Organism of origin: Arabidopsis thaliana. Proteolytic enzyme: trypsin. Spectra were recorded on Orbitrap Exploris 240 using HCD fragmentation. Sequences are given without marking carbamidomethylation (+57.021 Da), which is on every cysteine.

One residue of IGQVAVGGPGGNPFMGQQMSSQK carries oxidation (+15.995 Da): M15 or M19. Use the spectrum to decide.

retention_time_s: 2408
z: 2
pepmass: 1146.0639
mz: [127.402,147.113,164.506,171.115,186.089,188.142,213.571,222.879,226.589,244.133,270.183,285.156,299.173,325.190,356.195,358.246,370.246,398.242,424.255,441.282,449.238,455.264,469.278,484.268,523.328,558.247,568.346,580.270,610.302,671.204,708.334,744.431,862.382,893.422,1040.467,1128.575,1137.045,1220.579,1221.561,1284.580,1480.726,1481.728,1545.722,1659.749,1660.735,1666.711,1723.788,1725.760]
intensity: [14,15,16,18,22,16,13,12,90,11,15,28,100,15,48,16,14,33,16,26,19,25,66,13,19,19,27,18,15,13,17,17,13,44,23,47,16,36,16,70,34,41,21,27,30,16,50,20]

It is M15, and not M19, that fits y5 at 580.270, y6 at 708.334 and y8 at 893.422. The site is M15: IGQVAVGGPGGNPFM[Oxidation]GQQMSSQK.

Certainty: 90%
Peak annotations: 147.113 -> y1, 171.115 -> b2, 270.183 -> int VAV, 285.156 -> int GQV, 299.173 -> b3, 356.195 -> int GQVA, 370.246 -> a4, 398.242 -> b4, 441.282 -> a5, 449.238 -> y4, 469.278 -> b5, 568.346 -> b6, 580.270 -> y5, 708.334 -> y6, 862.382 -> y17++, 893.422 -> y8, 1040.467 -> y9, 1137.045 -> parent-H2O++, 1220.579 -> y11-CH4SO, 1284.580 -> y11, 1545.722 -> y15-CH4SO, 1666.711 -> y16